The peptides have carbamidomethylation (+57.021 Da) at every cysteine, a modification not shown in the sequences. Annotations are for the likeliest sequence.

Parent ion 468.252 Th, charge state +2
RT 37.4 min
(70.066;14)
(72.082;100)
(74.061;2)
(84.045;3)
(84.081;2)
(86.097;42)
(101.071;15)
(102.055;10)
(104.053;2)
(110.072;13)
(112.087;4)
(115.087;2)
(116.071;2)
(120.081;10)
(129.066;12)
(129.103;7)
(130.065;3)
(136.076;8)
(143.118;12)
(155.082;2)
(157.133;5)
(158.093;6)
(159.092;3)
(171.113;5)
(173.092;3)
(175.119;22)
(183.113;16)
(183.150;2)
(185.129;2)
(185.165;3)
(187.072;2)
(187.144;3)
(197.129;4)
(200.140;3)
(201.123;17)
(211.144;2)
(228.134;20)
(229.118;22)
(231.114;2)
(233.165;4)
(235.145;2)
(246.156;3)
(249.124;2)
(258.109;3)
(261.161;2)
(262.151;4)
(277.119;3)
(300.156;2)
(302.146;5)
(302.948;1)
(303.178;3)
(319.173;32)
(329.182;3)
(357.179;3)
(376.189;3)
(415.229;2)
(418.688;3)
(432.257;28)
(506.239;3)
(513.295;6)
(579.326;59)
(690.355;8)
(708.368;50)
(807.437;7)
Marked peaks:
y(1)+ +R	175.119
y(2)+ +S	262.151
y(3)+ +G	319.173
y(4)+ +L	432.257
y(5)+ +F	579.326
y(6)+ +E	708.368
y(7)+ +V	807.437
b(2)+ +GA	129.066
b(3)+ +V	228.134
b(4)+ +E	357.179
y(1)-NH3+	158.093
y(3)-NH3+	302.146
y(4)-NH3+	415.229
y(6)-H2O+	690.355
a(2)+	101.071
a(3)+	200.140
a(4)+	329.182
internal-AV-CO	143.118
internal-AV	171.113
internal-VE-CO	201.123
internal-VE	229.118
internal-FL-CO	233.165
internal-EF-CO	249.124
internal-FL	261.161
internal-EF	277.119
internal-AVE	300.156
internal-VEF	376.189
immonium V	72.082
immonium E-H2O	84.045
immonium L/I	86.097
immonium E	102.055
immonium R-NH3	112.087
immonium F	120.081
Best hit: GAVEFLGSR, very high
Modified residues: none
Chemical formula: C41H66N12O13
Monoisotopic mass: 934.4872 Da
Matched intensity: 81%
Source protein: Glutamate permease (gltK, Q0RDW8)
Organism: Frankia alni
Stretches of unproven order: G1-A2

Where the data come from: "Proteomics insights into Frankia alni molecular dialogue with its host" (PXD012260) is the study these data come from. The sample was taken from Frankia alni ACN14a. Sample conditions: strain: ACN14a. The peptides come from proteins digested with trypsin. The instrument used was Q Exactive.